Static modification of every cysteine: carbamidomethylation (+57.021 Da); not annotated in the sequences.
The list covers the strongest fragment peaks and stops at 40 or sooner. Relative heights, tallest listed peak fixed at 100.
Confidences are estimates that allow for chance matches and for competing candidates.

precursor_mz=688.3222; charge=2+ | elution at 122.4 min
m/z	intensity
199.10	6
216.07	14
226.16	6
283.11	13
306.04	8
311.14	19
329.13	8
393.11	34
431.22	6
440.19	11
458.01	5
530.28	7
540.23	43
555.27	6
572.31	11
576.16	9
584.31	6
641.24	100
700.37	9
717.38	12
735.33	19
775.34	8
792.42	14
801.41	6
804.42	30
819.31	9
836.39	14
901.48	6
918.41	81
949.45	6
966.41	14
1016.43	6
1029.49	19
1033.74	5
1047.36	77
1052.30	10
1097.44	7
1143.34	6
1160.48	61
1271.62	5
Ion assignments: 199.10 = b2-NH3; 216.07 = b2; 306.04 = y2; 311.14 = b3-H2O; 329.13 = b3; 393.11 = y3; 440.19 = b4-H2O; 540.23 = y4; 555.27 = b5-NH3; 572.31 = b5; 641.24 = y5; 717.38 = b6-H2O; 735.33 = b6; 804.42 = y6; 819.31 = b7-NH3; 836.39 = b7; 901.48 = y7-NH3; 918.41 = y7; 966.41 = b8-NH3; 1029.49 = y8-H2O; 1047.36 = y8; 1052.30 = b9-H2O; 1143.34 = y9-NH3; 1160.48 = y9
Assignment: NTLENYTFSMR (99%)
Chemical formula: C59H90N16O20S
Precursor error: +4.4 ppm
From protein: Heat shock 70 kDa protein (CGC20_5105, A0A3S7WZX1)
Species: Leishmania donovani
Precursor neutral mass: 1374.630 Da
Stretches of unproven order: N1-T2, M10-R11

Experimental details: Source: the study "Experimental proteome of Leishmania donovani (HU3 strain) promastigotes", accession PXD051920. Derived from Leishmania donovani. Sample details: strain: HU3; material: promastigote cells; time: mid-logarithmic growth phase; medium: RPMI with 10% fetal bovine serum and hemin. enzyme=trypsin. Measurements were performed with LTQ Orbitrap Velos as the instrument. Fragments were measured at unit resolution, so match them within 0.5 m/z.